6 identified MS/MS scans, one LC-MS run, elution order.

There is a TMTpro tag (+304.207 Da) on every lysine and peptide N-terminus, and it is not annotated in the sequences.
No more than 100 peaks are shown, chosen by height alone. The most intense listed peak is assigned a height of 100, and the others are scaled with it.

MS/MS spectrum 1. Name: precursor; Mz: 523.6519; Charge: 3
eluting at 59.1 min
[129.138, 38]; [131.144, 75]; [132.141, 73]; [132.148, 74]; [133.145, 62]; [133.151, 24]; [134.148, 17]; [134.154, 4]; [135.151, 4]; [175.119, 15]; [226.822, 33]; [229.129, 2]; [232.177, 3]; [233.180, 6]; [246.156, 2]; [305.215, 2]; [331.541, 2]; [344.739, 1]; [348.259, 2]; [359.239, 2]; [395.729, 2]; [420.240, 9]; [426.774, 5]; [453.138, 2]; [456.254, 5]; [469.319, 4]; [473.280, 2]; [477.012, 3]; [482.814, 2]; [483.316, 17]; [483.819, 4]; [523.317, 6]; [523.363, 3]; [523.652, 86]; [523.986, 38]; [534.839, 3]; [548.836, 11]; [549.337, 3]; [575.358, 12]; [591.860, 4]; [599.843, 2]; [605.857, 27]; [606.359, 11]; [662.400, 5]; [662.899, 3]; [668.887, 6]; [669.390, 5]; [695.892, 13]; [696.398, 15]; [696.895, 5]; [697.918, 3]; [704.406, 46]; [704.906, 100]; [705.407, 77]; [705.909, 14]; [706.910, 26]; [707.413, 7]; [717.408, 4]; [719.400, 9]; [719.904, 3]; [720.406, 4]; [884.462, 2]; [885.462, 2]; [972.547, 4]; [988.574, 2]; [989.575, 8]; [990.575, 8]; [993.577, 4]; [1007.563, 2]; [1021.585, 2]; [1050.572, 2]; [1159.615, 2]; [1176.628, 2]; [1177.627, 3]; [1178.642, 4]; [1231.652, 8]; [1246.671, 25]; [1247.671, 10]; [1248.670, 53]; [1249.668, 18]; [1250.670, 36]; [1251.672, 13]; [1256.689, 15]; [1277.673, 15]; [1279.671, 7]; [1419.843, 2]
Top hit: DKLMNLAR [0.99]
Theoretical neutral mass: 1567.9365 Da
Share of listed intensity explained: 49%
Bonds covered: 7 of 7
Precursor neutral mass: 1567.934 Da
Ion assignments: 129.138 -> reporter | 131.144 -> reporter | 132.141 -> reporter | 132.148 -> reporter | 133.145 -> reporter | 133.151 -> reporter | 134.148 -> reporter | 134.154 -> reporter | 135.151 -> reporter | 175.119 -> y1 | 229.129 -> y2-NH3 | 246.156 -> y2 | 305.215 -> whole tag | 359.239 -> y3 | 420.240 -> b1 | 426.774 -> b2++ | 456.254 -> y4-NH3 | 473.280 -> y4 | 483.316 -> b3++ | 483.819 -> b3++ 13C | 523.652 -> prec+++ | 523.986 -> prec+++ 13C | 548.836 -> b4++ | 549.337 -> b4++ 13C | 575.358 -> y7++ | 605.857 -> b5++ | 606.359 -> b5++ 13C | 662.400 -> b6++ | 662.899 -> b6++ 13C | 697.918 -> b7++ | 717.408 -> y6

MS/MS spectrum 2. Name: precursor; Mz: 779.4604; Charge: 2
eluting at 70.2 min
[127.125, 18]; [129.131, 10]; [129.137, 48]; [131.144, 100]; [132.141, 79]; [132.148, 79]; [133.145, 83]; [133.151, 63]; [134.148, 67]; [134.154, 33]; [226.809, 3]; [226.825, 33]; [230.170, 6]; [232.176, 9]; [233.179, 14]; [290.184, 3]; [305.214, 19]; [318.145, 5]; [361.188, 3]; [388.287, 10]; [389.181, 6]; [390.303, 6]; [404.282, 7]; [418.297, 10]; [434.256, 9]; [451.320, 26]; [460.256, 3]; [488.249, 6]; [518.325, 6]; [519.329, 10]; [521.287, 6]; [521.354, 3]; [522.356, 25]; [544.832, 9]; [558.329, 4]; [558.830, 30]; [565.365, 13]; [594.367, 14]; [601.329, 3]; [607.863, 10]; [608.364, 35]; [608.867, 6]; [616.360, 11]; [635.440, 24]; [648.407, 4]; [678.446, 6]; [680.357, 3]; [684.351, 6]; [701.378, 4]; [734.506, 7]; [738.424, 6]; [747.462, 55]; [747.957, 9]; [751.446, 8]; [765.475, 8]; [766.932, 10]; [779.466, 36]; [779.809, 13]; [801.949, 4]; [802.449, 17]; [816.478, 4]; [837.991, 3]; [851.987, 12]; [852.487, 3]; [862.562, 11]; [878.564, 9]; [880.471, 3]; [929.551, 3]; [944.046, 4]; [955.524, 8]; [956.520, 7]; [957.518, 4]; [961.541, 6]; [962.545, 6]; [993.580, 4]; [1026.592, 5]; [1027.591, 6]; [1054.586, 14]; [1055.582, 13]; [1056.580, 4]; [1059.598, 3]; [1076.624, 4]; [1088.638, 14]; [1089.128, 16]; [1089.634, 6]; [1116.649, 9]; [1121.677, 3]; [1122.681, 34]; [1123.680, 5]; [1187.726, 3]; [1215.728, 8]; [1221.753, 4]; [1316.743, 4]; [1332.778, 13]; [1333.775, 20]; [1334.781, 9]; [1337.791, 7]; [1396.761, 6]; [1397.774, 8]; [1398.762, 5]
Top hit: LM[Oxidation]DLSINK [0.99]
Theoretical neutral mass: 1556.9093 Da
Share of listed intensity explained: 54%
Bonds covered: 6 of 7
Precursor neutral mass: 1556.906 Da
Ion assignments: 127.125 -> reporter | 129.131 -> reporter | 129.137 -> reporter | 131.144 -> reporter | 132.141 -> reporter | 132.148 -> reporter | 133.145 -> reporter | 133.151 -> reporter | 134.148 -> reporter | 134.154 -> reporter | 305.214 -> whole tag | 390.303 -> a1 | 418.297 -> b1 | 451.320 -> y1 | 565.365 -> y2 | 616.360 -> b3-CH4SO | 678.446 -> y3 | 680.357 -> b3 | 747.462 -> y4-H2O | 765.475 -> y4 | 779.466 -> prec++ | 816.478 -> b5-CH4SO | 852.487 -> a5 | 878.564 -> y5 | 880.471 -> b5 | 993.580 -> b6 | 1076.624 -> y7-CH4SO
Looks chimeric with: ESYKVPYGAVLAK, 3+, precursor 779.80. Ions: 521.287 -> b2 | 522.356 -> y2 | 635.440 -> y3 | 684.351 -> b3 | 734.506 -> y4 | 862.562 -> y6 | 1116.649 -> b4 | 1122.681 -> y8 | 1215.728 -> b5 | 1221.753 -> y9

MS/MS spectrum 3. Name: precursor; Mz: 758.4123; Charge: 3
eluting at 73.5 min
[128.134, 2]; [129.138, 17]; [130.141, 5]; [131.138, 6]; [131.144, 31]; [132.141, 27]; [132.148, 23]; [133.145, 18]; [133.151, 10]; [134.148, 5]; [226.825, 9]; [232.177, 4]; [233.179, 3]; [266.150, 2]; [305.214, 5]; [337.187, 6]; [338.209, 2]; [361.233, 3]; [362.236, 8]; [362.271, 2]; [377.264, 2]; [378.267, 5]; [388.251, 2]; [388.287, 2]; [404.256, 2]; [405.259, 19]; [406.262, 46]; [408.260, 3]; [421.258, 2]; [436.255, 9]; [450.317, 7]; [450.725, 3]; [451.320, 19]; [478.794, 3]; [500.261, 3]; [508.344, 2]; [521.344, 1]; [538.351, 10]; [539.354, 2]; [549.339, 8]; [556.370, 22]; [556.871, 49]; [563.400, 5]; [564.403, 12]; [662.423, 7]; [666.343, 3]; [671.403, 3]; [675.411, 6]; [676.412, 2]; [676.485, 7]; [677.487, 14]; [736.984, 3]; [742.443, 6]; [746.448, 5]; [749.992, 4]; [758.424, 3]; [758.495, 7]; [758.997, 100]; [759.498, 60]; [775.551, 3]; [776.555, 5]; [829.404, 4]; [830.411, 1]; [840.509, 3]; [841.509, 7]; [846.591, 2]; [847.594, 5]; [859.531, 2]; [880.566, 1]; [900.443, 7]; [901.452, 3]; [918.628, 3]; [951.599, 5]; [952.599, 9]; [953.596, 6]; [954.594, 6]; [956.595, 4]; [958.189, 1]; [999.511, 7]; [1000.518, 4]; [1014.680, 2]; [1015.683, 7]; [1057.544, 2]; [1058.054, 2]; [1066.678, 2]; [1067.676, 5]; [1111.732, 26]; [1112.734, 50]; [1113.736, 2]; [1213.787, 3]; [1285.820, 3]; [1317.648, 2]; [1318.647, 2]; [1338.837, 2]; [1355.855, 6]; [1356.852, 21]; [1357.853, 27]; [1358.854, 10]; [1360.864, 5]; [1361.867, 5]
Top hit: METYAVFGNPIAHSK [0.99]
Theoretical neutral mass: 2272.2171 Da
Share of listed intensity explained: 26%
Bonds covered: 11 of 14
Precursor neutral mass: 2272.215 Da
Ion assignments: 128.134 -> reporter | 129.138 -> reporter | 130.141 -> reporter | 131.138 -> reporter | 131.144 -> reporter | 132.141 -> reporter | 132.148 -> reporter | 133.145 -> reporter | 133.151 -> reporter | 134.148 -> reporter | 305.214 -> whole tag | 338.209 -> y3++ | 408.260 -> a1 | 436.255 -> b1 | 451.320 -> y1 | 478.794 -> y6++ | 538.351 -> y2 | 539.354 -> y2 13C | 666.343 -> b3 | 675.411 -> y3 | 676.412 -> y3 13C | 746.448 -> y4 | 829.404 -> b4 | 830.411 -> b4 13C | 859.531 -> y5 | 900.443 -> b5 | 901.452 -> b5 13C | 999.511 -> b6 | 1000.518 -> b6 13C | 1317.648 -> b9 | 1318.647 -> b9 13C

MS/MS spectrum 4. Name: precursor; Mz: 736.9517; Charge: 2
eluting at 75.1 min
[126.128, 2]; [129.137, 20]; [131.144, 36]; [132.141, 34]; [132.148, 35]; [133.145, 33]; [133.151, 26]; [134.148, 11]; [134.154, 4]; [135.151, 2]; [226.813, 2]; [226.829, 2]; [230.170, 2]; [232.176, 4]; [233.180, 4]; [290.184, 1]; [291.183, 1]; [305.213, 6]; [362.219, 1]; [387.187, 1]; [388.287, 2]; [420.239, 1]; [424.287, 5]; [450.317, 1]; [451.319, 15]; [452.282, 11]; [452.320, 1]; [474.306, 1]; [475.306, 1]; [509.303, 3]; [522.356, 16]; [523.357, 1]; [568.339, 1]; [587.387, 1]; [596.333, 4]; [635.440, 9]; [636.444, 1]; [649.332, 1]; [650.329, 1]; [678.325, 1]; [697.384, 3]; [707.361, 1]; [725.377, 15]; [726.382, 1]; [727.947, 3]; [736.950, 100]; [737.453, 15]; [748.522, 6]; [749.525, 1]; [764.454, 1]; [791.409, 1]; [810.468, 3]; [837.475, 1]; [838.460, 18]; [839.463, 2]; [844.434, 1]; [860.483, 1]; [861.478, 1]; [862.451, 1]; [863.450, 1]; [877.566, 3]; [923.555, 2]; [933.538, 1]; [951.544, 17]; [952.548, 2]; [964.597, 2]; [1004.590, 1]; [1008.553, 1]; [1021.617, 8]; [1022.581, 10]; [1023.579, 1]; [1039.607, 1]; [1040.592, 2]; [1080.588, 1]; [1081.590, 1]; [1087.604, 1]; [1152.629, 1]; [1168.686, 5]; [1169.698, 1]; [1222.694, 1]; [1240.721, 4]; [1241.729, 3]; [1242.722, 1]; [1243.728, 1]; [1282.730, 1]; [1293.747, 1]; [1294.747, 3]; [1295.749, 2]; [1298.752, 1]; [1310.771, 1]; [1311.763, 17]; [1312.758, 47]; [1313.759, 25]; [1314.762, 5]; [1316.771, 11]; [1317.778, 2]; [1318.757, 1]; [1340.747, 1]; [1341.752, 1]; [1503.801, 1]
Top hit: FGSELLAK [0.99]
Theoretical neutral mass: 1471.8896 Da
Share of listed intensity explained: 74%
Bonds covered: 7 of 7
Precursor neutral mass: 1471.889 Da
Ion assignments: 126.128 -> reporter | 129.137 -> reporter | 131.144 -> reporter | 132.141 -> reporter | 132.148 -> reporter | 133.145 -> reporter | 133.151 -> reporter | 134.148 -> reporter | 134.154 -> reporter | 135.151 -> reporter | 305.213 -> whole tag | 387.187 -> int(GSEL) | 424.287 -> a1 | 451.319 -> y1 | 452.282 -> b1 | 452.320 -> y1 13C | 509.303 -> b2 | 522.356 -> y2 | 523.357 -> y2 13C | 568.339 -> a3 | 596.333 -> b3 | 635.440 -> y3 | 636.444 -> y3 13C | 697.384 -> a4 | 707.361 -> b4-H2O | 725.377 -> b4 | 726.382 -> b4 13C | 727.947 -> prec-H2O++ | 736.950 -> prec++ | 737.453 -> prec++ 13C | 748.522 -> y4 | 749.525 -> y4 13C | 810.468 -> a5 | 838.460 -> b5 | 839.463 -> b5 13C | 877.566 -> y5 | 923.555 -> a6 | 933.538 -> b6-H2O | 951.544 -> b6 | 952.548 -> b6 13C | 964.597 -> y6 | 1021.617 -> y7 | 1022.581 -> b7 | 1023.579 -> b7 13C

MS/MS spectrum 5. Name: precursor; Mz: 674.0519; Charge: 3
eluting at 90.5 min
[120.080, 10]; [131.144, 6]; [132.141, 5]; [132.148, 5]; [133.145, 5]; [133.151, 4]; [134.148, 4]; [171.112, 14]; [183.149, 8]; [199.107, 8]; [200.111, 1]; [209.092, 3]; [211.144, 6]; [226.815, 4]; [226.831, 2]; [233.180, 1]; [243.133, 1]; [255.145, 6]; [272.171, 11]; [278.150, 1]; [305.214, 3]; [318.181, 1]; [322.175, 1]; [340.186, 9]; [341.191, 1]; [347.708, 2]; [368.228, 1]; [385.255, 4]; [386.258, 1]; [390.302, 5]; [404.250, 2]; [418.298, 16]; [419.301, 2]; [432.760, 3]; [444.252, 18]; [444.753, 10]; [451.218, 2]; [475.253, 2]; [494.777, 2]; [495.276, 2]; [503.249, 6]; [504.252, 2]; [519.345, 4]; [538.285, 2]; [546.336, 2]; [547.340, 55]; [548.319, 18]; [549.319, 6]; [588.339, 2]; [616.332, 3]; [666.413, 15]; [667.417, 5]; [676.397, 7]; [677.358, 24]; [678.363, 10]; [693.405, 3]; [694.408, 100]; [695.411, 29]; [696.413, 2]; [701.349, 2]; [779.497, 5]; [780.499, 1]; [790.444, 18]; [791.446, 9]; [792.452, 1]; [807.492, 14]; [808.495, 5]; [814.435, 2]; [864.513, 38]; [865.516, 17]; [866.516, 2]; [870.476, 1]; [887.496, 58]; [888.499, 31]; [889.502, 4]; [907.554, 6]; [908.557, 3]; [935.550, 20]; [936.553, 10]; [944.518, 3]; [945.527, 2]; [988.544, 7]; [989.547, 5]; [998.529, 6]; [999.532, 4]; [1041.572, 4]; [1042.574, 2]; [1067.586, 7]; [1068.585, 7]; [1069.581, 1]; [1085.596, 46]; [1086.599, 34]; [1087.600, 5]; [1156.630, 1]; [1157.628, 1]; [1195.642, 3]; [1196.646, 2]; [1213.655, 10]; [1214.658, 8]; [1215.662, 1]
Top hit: LEFIGAPTPLEYLPR [0.99]
Theoretical neutral mass: 2019.1366 Da
Share of listed intensity explained: 94%
Bonds covered: 13 of 14
Precursor neutral mass: 2019.134 Da
Ion assignments: 120.080 -> imm F | 131.144 -> reporter | 132.141 -> reporter | 132.148 -> reporter | 133.145 -> reporter | 133.151 -> reporter | 134.148 -> reporter | 171.112 -> int(IG) | 183.149 -> int(PL-CO) | 199.107 -> int(PT) | 200.111 -> int(PT) 13C | 211.144 -> int(PL) | 243.133 -> int(LE) | 255.145 -> y2-NH3 | 272.171 -> y2 | 305.214 -> whole tag | 318.181 -> int(FIG) | 322.175 -> int(PLE-H2O) | 340.186 -> int(PLE) | 341.191 -> int(PLE) 13C | 368.228 -> y3-NH3 | 385.255 -> y3 | 386.258 -> y3 13C | 390.302 -> a1 | 418.298 -> b1 | 419.301 -> b1 13C | 444.252 -> y7++ | 444.753 -> y7++ 13C | 494.777 -> y8++ | 495.276 -> y8++ 13C | 503.249 -> int(PLEY) | 504.252 -> int(PLEY) 13C | 519.345 -> a2 | 538.285 -> int(PTPLE) | 547.340 -> b2 | 548.319 -> y4 | 549.319 -> y4 13C | 616.332 -> int(PLEYL) | 666.413 -> a3 | 667.417 -> a3 13C | 676.397 -> b3-H2O | 677.358 -> y5 | 678.363 -> y5 13C | 694.408 -> b3 | 695.411 -> b3 13C | 696.413 -> b3 13C2 | 701.349 -> int(PTPLEY) | 779.497 -> a4 | 780.499 -> a4 13C | 790.444 -> y6 | 791.446 -> y6 13C | 792.452 -> y6 13C2 | 807.492 -> b4 | 808.495 -> b4 13C | 864.513 -> b5 | 865.516 -> b5 13C | 866.516 -> b5 13C2 | 870.476 -> y7-NH3 | 887.496 -> y7 | 888.499 -> y7 13C | 889.502 -> y7 13C2 | 907.554 -> a6 | 908.557 -> a6 13C | 935.550 -> b6 | 936.553 -> b6 13C | 988.544 -> y8 | 989.547 -> y8 13C | 1067.586 -> y9-H2O | 1068.585 -> y9-H2O 13C | 1069.581 -> y9-H2O 13C2 | 1085.596 -> y9 | 1086.599 -> y9 13C | 1087.600 -> y9 13C2 | 1156.630 -> y10 | 1157.628 -> y10 13C | 1195.642 -> y11-H2O | 1196.646 -> y11-H2O 13C | 1213.655 -> y11 | 1214.658 -> y11 13C | 1215.662 -> y11 13C2

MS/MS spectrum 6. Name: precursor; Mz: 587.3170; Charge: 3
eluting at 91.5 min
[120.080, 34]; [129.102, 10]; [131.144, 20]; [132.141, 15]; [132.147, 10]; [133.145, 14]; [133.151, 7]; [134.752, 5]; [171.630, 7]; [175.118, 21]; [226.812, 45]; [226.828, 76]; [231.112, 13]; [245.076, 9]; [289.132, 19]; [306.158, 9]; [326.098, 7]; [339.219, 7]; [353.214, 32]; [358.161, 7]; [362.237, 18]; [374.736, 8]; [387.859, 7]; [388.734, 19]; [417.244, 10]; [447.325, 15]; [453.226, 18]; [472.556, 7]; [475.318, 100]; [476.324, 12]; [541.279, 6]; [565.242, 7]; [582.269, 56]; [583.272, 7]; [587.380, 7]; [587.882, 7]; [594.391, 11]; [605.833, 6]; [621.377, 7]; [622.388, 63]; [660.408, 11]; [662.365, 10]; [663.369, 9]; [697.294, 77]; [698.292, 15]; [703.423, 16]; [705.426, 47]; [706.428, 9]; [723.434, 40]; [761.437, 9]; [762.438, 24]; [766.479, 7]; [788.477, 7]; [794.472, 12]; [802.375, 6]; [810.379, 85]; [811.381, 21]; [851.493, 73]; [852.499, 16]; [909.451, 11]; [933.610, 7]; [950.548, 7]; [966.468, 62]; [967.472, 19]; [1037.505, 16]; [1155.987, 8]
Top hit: GIFTAGVLDEFMR [0.99]
Theoretical neutral mass: 1758.9299 Da
Share of listed intensity explained: 71%
Bonds covered: 12 of 12
Precursor neutral mass: 1758.929 Da
Ion assignments: 120.080 -> imm F | 131.144 -> reporter | 132.141 -> reporter | 132.147 -> reporter | 133.145 -> reporter | 133.151 -> reporter | 175.118 -> y1 | 245.076 -> int(DE) | 289.132 -> y2-NH3 | 306.158 -> y2 | 358.161 -> int(LDE) | 362.237 -> b1 | 447.325 -> a2 | 453.226 -> y3 | 475.318 -> b2 | 476.324 -> b2 13C | 565.242 -> y4-NH3 | 582.269 -> y4 | 583.272 -> y4 13C | 594.391 -> a3 | 622.388 -> b3 | 697.294 -> y5 | 698.292 -> y5 13C | 705.426 -> b4-H2O | 706.428 -> b4-H2O 13C | 723.434 -> b4 | 766.479 -> a5 | 794.472 -> b5 | 810.379 -> y6 | 811.381 -> y6 13C | 851.493 -> b6 | 852.499 -> b6 13C | 909.451 -> y7 | 966.468 -> y8 | 967.472 -> y8 13C | 1037.505 -> y9

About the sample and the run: Cleavage enzyme: trypsin. These spectra were measured on Orbitrap Fusion Lumos.